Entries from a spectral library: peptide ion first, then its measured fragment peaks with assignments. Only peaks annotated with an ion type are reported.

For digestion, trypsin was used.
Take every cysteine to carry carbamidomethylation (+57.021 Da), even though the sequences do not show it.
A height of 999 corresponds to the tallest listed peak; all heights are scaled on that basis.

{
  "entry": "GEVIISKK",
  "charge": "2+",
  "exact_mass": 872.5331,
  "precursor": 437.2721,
  "peaks": [[84.082, 42, "imm(K-NH3)"], [129.102, 65, "y1-H2O"], [147.112, 40, "y1"], [159.074, 57, "a2"], [187.068, 152, "b2"], [275.204, 51, "y2"], [362.240, 88, "y3"], [399.224, 76, "b4"], [475.318, 256, "y4"], [512.316, 23, "b5"], [588.407, 414, "y5"], [687.478, 228, "y6"], [873.538, 999, "precursor"]]
}
ID confidence: 0.99

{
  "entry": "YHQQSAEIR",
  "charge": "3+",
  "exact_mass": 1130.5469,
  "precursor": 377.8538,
  "peaks": [[84.045, 81, "imm(E-H2O)"], [101.070, 23, "imm(Q)"], [102.055, 26, "imm(E)"], [110.069, 24, "imm(H)"], [136.073, 83, "imm(Y)"], [158.090, 27, "y1-NH3"], [175.116, 135, "y1"], [200.120, 31, "y3-H2O++"], [201.084, 26, "internal-AE"], [266.121, 34, "internal-HQ"], [271.173, 44, "y2-NH3"], [273.132, 39, "a2"], [279.123, 33, "b4++"], [288.200, 534, "y2"], [301.126, 303, "b2"], [313.635, 66, "b5-H2O++"], [314.126, 67, "b5-NH3++"], [322.640, 74, "b5++"], [371.851, 131, "precursor-H2O+++"], [399.232, 195, "y3-H2O"], [412.157, 22, "b3-NH3"], [417.243, 999, "y3"], [429.186, 193, "b3"], [470.270, 63, "y4-H2O"], [488.280, 547, "y4"], [557.243, 113, "b4"], [557.304, 61, "y5-H2O"], [575.313, 265, "y5"], [626.260, 151, "b5-H2O"], [644.277, 109, "b5"], [697.301, 50, "b6-H2O"], [698.286, 28, "b6-NH3"], [715.323, 26, "b6"]]
}
ID confidence: 0.99

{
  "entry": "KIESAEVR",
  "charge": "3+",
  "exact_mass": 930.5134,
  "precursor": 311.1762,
  "peaks": [[84.044, 28, "imm(E-H2O)"], [84.080, 38, "imm(K-NH3)"], [102.054, 59, "imm(E)"], [175.116, 82, "y1"], [257.160, 33, "y2-NH3"], [274.184, 613, "y2"], [288.117, 31, "internal-ESA"], [305.173, 56, "precursor-H2O+++"], [371.228, 79, "b3"], [385.217, 354, "y3-H2O"], [403.228, 999, "y3"], [430.267, 35, "a4"], [440.251, 351, "b4-H2O"], [456.258, 51, "y4-H2O"], [458.265, 26, "b4"], [474.266, 40, "y4"], [511.285, 84, "b5-H2O"], [529.299, 357, "b5"], [561.303, 23, "y5"], [658.344, 63, "b6"], [931.513, 272, "precursor"]]
}
ID confidence: 0.98